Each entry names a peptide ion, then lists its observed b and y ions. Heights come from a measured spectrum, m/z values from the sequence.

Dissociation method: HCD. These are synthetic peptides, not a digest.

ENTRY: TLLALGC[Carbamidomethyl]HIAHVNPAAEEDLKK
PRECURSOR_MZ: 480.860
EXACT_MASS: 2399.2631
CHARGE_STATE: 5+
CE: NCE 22
m/z 147.1128 | intensity 0.016 | ion y1
m/z 194.6496 | intensity 0.022 | ion y3++
m/z 215.1390 | intensity 0.310 | ion b2
m/z 252.1630 | intensity 0.013 | ion y4++
m/z 316.6843 | intensity 0.017 | ion y5++
m/z 328.2231 | intensity 0.036 | ion b3
m/z 334.1818 | intensity 0.007 | ion y9+++
m/z 372.1961 | intensity 0.007 | ion y10+++
m/z 381.2056 | intensity 0.008 | ion y6++
m/z 388.2918 | intensity 0.010 | ion y3
m/z 396.5500 | intensity 0.010 | ion b11+++
m/z 399.2602 | intensity 0.012 | ion b4
m/z 405.2190 | intensity 0.006 | ion y11+++
m/z 416.7242 | intensity 0.012 | ion y7++
m/z 452.2427 | intensity 0.012 | ion y8++
m/z 467.5871 | intensity 0.011 | ion b13+++
m/z 474.5843 | intensity 0.020 | ion y13+++
m/z 500.7691 | intensity 0.071 | ion y9++
m/z 503.3188 | intensity 0.019 | ion y4
m/z 512.2790 | intensity 0.009 | ion y14+++
m/z 547.2961 | intensity 1.000 | ion b16+++
m/z 557.7906 | intensity 0.017 | ion y10++
m/z 557.9653 | intensity 0.023 | ion y15+++
m/z 594.3214 | intensity 0.053 | ion b11++
m/z 607.3248 | intensity 0.013 | ion y11++
m/z 611.3088 | intensity 0.018 | ion y16+++
m/z 630.3160 | intensity 0.198 | ion y17+++
m/z 632.3614 | intensity 0.021 | ion y5
m/z 668.0107 | intensity 0.388 | ion y18+++
m/z 675.8542 | intensity 0.009 | ion y12++
m/z 691.6897 | intensity 0.213 | ion y19+++
m/z 700.8770 | intensity 0.009 | ion b13++
m/z 711.3728 | intensity 0.016 | ion y13++
m/z 729.3844 | intensity 0.009 | ion y20+++
m/z 761.4039 | intensity 0.020 | ion y6
m/z 820.4405 | intensity 0.007 | ion b16++
m/z 832.4411 | intensity 0.049 | ion y7
m/z 836.4443 | intensity 0.005 | ion y15++
m/z 903.4782 | intensity 0.004 | ion y8
m/z 1000.5309 | intensity 0.017 | ion y9

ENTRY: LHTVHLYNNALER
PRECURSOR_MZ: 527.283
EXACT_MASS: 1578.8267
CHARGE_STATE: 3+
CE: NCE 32
m/z 175.1190 | intensity 0.225 | ion y1
m/z 251.1503 | intensity 0.848 | ion b2
m/z 294.6663 | intensity 0.554 | ion b5++
m/z 301.6665 | intensity 0.010 | ion y5++
m/z 304.1616 | intensity 0.110 | ion y2
m/z 351.2083 | intensity 0.244 | ion b6++
m/z 352.1979 | intensity 0.101 | ion b3
m/z 358.6879 | intensity 0.007 | ion y6++
m/z 417.2456 | intensity 0.315 | ion y3
m/z 432.7400 | intensity 0.069 | ion b7++
m/z 440.2196 | intensity 0.033 | ion y7++
m/z 451.2664 | intensity 0.192 | ion b4
m/z 488.2827 | intensity 0.306 | ion y4
m/z 489.7614 | intensity 0.101 | ion b8++
m/z 496.7616 | intensity 0.035 | ion y8++
m/z 546.7829 | intensity 0.107 | ion b9++
m/z 565.2911 | intensity 0.627 | ion y9++
m/z 582.3015 | intensity 0.071 | ion b10++
m/z 588.3253 | intensity 0.586 | ion b5
m/z 602.3256 | intensity 0.421 | ion y5
m/z 614.8253 | intensity 0.060 | ion y10++
m/z 665.3491 | intensity 0.410 | ion y11++
m/z 701.4093 | intensity 0.143 | ion b6
m/z 703.3647 | intensity 0.007 | ion b12++
m/z 716.3686 | intensity 1.000 | ion y6
m/z 733.8786 | intensity 0.143 | ion y12++
m/z 879.4319 | intensity 0.818 | ion y7
m/z 978.5156 | intensity 0.015 | ion b8
m/z 992.5160 | intensity 0.312 | ion y8
m/z 1092.5585 | intensity 0.006 | ion b9
m/z 1129.5748 | intensity 0.085 | ion y9
m/z 1163.5956 | intensity 0.005 | ion b10
m/z 1228.6433 | intensity 0.013 | ion y10

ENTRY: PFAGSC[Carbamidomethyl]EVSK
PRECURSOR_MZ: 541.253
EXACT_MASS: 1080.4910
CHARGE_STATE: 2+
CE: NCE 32
m/z 147.1128 | intensity 0.110 | ion y1
m/z 234.1448 | intensity 0.162 | ion y2
m/z 245.1284 | intensity 0.495 | ion b2
m/z 316.1656 | intensity 0.154 | ion b3
m/z 333.2133 | intensity 0.067 | ion y3
m/z 373.1870 | intensity 0.028 | ion b4
m/z 419.1922 | intensity 0.011 | ion y8++
m/z 460.2191 | intensity 0.018 | ion b5
m/z 462.2558 | intensity 0.027 | ion y4
m/z 492.7264 | intensity 0.040 | ion y9++
m/z 620.2497 | intensity 0.011 | ion b6
m/z 622.2865 | intensity 0.053 | ion y5
m/z 709.3185 | intensity 0.074 | ion y6
m/z 749.2923 | intensity 0.057 | ion b7
m/z 766.3400 | intensity 0.373 | ion y7
m/z 837.3771 | intensity 1.000 | ion y8
m/z 848.3607 | intensity 0.034 | ion b8
m/z 935.3928 | intensity 0.012 | ion b9
m/z 984.4455 | intensity 0.431 | ion y9

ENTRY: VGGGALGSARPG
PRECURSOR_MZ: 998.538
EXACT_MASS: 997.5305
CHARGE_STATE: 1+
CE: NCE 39
m/z 157.0972 | intensity 0.055 | ion b2
m/z 173.0921 | intensity 1.000 | ion y2
m/z 214.1186 | intensity 0.064 | ion b3
m/z 271.1401 | intensity 0.285 | ion b4
m/z 329.1932 | intensity 0.313 | ion y3
m/z 342.1772 | intensity 0.874 | ion b5
m/z 400.2303 | intensity 0.280 | ion y4
m/z 455.2613 | intensity 0.254 | ion b6
m/z 487.2623 | intensity 0.118 | ion y5
m/z 512.2827 | intensity 0.084 | ion b7
m/z 544.2838 | intensity 0.208 | ion y6
m/z 599.3148 | intensity 0.063 | ion b8
m/z 657.3679 | intensity 0.076 | ion y7
m/z 670.3519 | intensity 0.079 | ion b9
m/z 728.4050 | intensity 0.058 | ion y8
m/z 785.4265 | intensity 0.054 | ion y9
m/z 826.4530 | intensity 0.668 | ion b10
m/z 842.4479 | intensity 0.078 | ion y10
m/z 899.4694 | intensity 0.046 | ion y11
m/z 923.5057 | intensity 0.047 | ion b11